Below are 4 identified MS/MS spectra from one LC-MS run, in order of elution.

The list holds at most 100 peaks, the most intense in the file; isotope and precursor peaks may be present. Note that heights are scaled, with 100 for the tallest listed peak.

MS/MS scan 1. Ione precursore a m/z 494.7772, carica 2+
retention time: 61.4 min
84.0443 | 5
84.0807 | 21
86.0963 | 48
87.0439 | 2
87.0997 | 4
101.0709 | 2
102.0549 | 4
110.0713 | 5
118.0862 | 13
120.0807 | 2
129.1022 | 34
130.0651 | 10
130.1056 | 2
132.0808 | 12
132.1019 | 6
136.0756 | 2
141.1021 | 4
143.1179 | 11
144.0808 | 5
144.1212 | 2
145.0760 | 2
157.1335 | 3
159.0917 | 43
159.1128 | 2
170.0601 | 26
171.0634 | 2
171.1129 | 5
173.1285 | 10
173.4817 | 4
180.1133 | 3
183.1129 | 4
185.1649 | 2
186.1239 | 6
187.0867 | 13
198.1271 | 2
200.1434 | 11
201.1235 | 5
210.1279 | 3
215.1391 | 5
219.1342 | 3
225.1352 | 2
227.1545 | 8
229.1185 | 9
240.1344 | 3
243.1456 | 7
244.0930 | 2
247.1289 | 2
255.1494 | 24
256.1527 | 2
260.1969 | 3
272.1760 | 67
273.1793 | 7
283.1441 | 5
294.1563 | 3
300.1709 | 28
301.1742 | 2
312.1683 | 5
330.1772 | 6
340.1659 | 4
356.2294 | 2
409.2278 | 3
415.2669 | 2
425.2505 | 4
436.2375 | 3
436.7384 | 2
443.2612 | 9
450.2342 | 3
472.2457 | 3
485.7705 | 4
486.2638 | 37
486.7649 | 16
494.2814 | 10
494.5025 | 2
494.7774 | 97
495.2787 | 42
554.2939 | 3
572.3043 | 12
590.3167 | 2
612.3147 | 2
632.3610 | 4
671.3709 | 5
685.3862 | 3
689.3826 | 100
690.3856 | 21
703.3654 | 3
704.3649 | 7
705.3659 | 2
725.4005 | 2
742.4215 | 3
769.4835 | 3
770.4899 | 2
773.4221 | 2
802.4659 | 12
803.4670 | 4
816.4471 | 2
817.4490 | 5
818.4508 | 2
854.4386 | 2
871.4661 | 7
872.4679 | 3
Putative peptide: WIGGKSLEV
Assignment confidence: 99%
Lower-ranked matches: nothing close
Mass error: +0.9 ppm; From protein: Transmembrane protein 263 (TMEM263, Q8WUH6)
Matched peaks:
* 84.04 = imm E-18
* 84.08 = imm K-17
* 86.10 = imm L/I
* 87.10 = imm L/I+i
* 102.05 = imm E
* 118.09 = y1
* 143.12 = IG-28 internal
* 144.12 = IG-28 internal+i
* 159.09 = imm W
* 171.11 = IG internal
* 173.13 = SL-28 internal
* 183.11 = SL-18 internal
* 186.12 = GK internal
* 201.12 = SL internal
* 229.12 = y2-18
* 243.15 = GGK internal
* 247.13 = y2
* 272.18 = a2
* 273.18 = a2+i
* 300.17 = b2
* 301.17 = b2+i
* 330.18 = GGKS internal
* 356.23 = IGGK internal
* 436.24 = b8^2
* 436.74 = b8^2+i
* 485.77 = p-18^2
* 486.26 = p-17^2
* 486.76 = p-17^2+i
* 494.78 = p^2
* 495.28 = p^2+i
* 612.31 = b6-17
* 632.36 = y6
* 671.37 = y7-18
* 689.38 = y7
* 690.39 = y7+i
* 725.40 = b7-17
* 742.42 = b7
* 802.47 = y8
* 803.47 = y8+i
* 854.44 = b8-17
* 871.47 = b8
* 872.47 = b8+i

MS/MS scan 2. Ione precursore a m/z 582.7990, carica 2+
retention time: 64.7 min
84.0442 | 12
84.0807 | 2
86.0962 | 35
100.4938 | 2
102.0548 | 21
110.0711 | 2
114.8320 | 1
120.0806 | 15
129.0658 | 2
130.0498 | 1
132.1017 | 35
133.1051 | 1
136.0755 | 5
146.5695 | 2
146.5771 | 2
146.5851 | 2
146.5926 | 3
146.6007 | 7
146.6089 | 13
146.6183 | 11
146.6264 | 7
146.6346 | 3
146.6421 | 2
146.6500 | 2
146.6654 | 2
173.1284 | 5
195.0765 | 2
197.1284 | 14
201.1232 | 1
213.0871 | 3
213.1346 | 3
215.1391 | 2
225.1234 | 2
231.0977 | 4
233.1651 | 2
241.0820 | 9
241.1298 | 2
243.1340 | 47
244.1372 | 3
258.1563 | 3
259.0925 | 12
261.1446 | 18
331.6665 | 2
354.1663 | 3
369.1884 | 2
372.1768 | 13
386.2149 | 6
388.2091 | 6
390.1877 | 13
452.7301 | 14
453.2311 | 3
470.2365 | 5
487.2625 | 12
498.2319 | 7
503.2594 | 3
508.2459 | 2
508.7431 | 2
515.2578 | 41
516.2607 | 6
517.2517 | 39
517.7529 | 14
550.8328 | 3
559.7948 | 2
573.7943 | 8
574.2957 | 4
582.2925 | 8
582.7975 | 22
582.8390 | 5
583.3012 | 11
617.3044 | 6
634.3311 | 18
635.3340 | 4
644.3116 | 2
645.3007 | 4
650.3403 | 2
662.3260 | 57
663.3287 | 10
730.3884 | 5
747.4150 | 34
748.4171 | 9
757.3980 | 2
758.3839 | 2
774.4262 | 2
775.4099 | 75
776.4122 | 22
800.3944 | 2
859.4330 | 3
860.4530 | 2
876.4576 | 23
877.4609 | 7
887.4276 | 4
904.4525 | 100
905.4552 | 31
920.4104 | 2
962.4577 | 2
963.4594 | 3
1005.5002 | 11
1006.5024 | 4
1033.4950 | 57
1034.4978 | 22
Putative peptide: RTQEFIEEL
Assignment confidence: 99%
Lower-ranked matches: nothing close
Mass error: +1.0 ppm; From protein: Vacuolar protein sorting-associated protein 52 homolog (VPS52, Q8N1B4)
Matched peaks:
* 84.04 = imm E-18
* 86.10 = imm L/I
* 102.05 = imm E
* 120.08 = imm F
* 132.10 = y1
* 133.11 = y1+i
* 231.10 = EE-28 internal
* 241.08 = EE-18 internal
* 241.13 = b2-17
* 243.13 = y2-18
* 244.14 = y2-18+i
* 258.16 = b2
* 259.09 = EE internal
* 261.14 = y2
* 331.67 = b5^2
* 369.19 = b3-17
* 372.18 = y3-18
* 386.21 = b3
* 388.21 = b6^2
* 390.19 = y3
* 452.73 = b7^2
* 453.23 = b7^2+i
* 487.26 = a4
* 498.23 = b4-17
* 508.25 = b8-18^2
* 508.74 = b8-18^2+i
* 515.26 = b4
* 516.26 = b4+i
* 517.25 = b8^2
* 517.75 = b8^2+i
* 573.79 = p-18^2
* 574.30 = p-18^2+i
* 582.80 = p^2
* 583.30 = p^2+i
* 634.33 = a5
* 635.33 = a5+i
* 644.31 = b5-18
* 645.30 = b5-17
* 650.34 = y5
* 662.33 = b5
* 663.33 = b5+i
* 747.42 = a6
* 748.42 = a6+i
* 757.40 = b6-18
* 758.38 = b6-17
* 775.41 = b6
* 776.41 = b6+i
* 876.46 = a7
* 877.46 = a7+i
* 887.43 = b7-17
* 904.45 = b7
* 905.46 = b7+i
* 1005.50 = a8
* 1006.50 = a8+i
* 1033.50 = b8
* 1034.50 = b8+i

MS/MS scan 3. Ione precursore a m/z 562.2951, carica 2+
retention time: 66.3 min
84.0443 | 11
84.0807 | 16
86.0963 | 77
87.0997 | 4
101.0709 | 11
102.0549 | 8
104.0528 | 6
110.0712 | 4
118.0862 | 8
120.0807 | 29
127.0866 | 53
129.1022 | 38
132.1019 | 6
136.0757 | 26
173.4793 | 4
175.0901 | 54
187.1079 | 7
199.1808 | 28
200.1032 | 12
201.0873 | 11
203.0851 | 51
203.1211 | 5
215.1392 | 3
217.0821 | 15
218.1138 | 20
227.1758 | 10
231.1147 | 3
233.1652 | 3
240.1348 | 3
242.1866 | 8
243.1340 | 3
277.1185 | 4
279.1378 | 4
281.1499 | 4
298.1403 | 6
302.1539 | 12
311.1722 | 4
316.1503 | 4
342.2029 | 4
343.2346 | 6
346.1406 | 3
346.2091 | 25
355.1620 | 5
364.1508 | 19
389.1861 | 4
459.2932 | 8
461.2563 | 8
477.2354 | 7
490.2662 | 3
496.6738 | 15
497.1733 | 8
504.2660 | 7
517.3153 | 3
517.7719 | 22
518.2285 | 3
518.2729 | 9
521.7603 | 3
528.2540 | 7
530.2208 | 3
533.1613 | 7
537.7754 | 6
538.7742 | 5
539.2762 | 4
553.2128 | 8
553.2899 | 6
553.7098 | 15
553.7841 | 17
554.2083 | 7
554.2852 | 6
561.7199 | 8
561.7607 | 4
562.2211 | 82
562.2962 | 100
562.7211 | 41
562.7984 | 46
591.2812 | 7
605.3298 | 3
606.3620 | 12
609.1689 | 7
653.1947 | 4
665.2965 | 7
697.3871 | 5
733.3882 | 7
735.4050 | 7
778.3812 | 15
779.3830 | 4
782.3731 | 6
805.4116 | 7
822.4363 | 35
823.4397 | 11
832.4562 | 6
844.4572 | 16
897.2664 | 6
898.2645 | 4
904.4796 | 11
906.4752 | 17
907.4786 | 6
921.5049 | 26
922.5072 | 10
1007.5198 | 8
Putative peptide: AMVSEFLKQA
Assignment confidence: 99%
Lower-ranked matches: nothing close
Mass error: +1.2 ppm; From protein: Annexin A1 (ANXA1, P04083)
Matched peaks:
* 84.04 = imm E-18
* 84.08 = imm K-17
* 86.10 = imm L/I
* 87.10 = imm L/I+i
* 101.07 = imm Q
* 102.05 = imm E
* 104.05 = imm M
* 120.08 = imm F
* 175.09 = a2
* 187.11 = VS internal
* 200.10 = y2-18
* 201.09 = y2-17
* 203.09 = b2
* 203.12 = MV-28 internal
* 217.08 = SE internal
* 218.11 = y2
* 231.11 = MV internal
* 242.19 = LK internal
* 277.12 = EF internal
* 298.14 = VSE-18 internal
* 302.15 = b3
* 316.15 = VSE internal
* 346.14 = SEF-18 internal
* 346.21 = y3
* 364.15 = SEF internal
* 389.19 = b4
* 459.29 = y4
* 461.26 = y8^2
* 477.24 = SEFL internal
* 517.32 = FLKQ internal
* 517.77 = b9^2
* 518.23 = b5
* 518.27 = b9^2+i
* 553.29 = p-18^2
* 553.78 = p-17^2
* 554.29 = p-17^2+i
* 562.30 = p^2
* 562.80 = p^2+i
* 606.36 = y5
* 665.30 = b6
* 735.41 = y6
* 778.38 = b7
* 779.38 = b7+i
* 805.41 = y7-17
* 822.44 = y7
* 823.44 = y7+i
* 904.48 = y8-17
* 906.48 = b8
* 907.48 = b8+i
* 921.50 = y8
* 922.51 = y8+i

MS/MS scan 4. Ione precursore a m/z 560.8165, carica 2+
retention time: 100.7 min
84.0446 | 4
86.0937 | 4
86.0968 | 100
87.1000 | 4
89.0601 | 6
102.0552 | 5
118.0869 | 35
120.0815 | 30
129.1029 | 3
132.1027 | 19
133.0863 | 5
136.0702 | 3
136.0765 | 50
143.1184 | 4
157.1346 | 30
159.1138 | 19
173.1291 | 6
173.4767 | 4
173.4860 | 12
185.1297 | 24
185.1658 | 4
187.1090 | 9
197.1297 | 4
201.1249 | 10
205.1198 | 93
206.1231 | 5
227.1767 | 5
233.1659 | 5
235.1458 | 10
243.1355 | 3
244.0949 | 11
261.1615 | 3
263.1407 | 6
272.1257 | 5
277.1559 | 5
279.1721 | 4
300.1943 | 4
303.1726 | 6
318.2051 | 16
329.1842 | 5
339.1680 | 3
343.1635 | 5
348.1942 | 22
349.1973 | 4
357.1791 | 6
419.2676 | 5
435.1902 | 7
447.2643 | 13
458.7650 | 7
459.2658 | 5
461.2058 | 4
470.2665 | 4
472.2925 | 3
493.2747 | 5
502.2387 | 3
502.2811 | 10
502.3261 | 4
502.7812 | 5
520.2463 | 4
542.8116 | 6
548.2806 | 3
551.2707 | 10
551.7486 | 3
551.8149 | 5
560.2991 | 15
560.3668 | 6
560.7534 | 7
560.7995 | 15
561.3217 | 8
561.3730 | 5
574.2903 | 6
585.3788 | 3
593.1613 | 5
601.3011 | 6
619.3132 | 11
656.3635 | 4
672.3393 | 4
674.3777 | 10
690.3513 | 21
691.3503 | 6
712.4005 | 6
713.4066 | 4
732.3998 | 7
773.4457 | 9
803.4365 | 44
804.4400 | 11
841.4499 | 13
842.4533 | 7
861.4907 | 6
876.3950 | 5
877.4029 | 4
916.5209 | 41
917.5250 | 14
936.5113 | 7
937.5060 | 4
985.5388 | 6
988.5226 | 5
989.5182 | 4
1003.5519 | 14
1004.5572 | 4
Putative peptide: ALYVGDAILSV
Assignment confidence: 99%
Lower-ranked matches: nothing close
Mass error: +0.8 ppm; From protein: Beta-1-syntrophin (SNTB1, Q13884)
Matched peaks:
* 86.10 = imm L/I
* 87.10 = imm L/I+i
* 118.09 = y1
* 136.08 = imm Y
* 157.13 = a2
* 173.13 = LS-28 internal
* 185.13 = b2
* 187.11 = y2-18
* 201.12 = LS internal
* 205.12 = y2
* 206.12 = y2+i
* 227.18 = IL internal
* 235.15 = YV-28 internal
* 244.09 = GDA internal
* 263.14 = YV internal
* 272.13 = VGD internal
* 277.16 = LY internal
* 300.19 = y3-18
* 318.21 = y3
* 343.16 = VGDA internal
* 348.19 = b3
* 349.20 = b3+i
* 357.18 = GDAI internal
* 419.27 = a4
* 435.19 = YVGD internal
* 447.26 = b4
* 502.33 = y5
* 551.81 = p-18^2
* 601.30 = b6-18
* 619.31 = b6
* 656.36 = y7-18
* 672.34 = b7-18
* 674.38 = y7
* 690.35 = b7
* 691.35 = b7+i
* 773.45 = y8
* 803.44 = b8
* 804.44 = b8+i
* 916.52 = b9
* 917.53 = b9+i
* 936.51 = y9
* 985.54 = b10-18
* 1003.55 = b10
* 1004.56 = b10+i

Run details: In terms of species, the sample is from Homo sapiens. Sample details: run type: fraction series; strain: SK-N-MC expressing HLA-A*02:01; material: cells; health: Ewing sarcoma; treatment: interferon gamma; dose: 100 IU/mL; time: 24 h; extract: HLA class I peptides (bb7.2 immunoprecipitation); fraction: 2. The peptides under study were measured in the absence of a protease digestion step. MS/MS on Orbitrap Fusion, fragmentation by HCD.